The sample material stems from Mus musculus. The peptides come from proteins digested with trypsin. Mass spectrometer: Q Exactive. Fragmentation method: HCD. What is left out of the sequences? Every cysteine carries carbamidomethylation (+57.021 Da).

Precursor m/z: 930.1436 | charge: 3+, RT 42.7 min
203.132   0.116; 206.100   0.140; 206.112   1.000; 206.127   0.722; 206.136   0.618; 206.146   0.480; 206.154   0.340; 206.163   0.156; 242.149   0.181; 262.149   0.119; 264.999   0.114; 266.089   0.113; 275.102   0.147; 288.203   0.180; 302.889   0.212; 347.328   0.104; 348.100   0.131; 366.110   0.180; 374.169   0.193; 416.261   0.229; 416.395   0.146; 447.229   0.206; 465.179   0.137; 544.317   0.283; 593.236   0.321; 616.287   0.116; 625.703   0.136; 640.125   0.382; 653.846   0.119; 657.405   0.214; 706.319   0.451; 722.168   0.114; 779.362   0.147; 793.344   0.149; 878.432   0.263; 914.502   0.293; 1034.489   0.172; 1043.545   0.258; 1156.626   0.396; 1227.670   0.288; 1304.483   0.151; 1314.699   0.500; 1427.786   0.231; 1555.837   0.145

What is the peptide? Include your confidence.
1. (ac)-YCVQLSQIQAQISALEEQLQQIR (0.90)

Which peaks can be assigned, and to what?
288.203  y2
416.261  y3
544.317  y4
657.405  y5
914.502  y7
1043.545  y8
1156.626  y9
1227.670  y10
1314.699  y11
1427.786  y12
1555.837  y13
366.110  b2
465.179  b3
593.236  b4
706.319  b5
793.344  b6
1034.489  b8
348.100  b2-H2O
242.149  internal-QL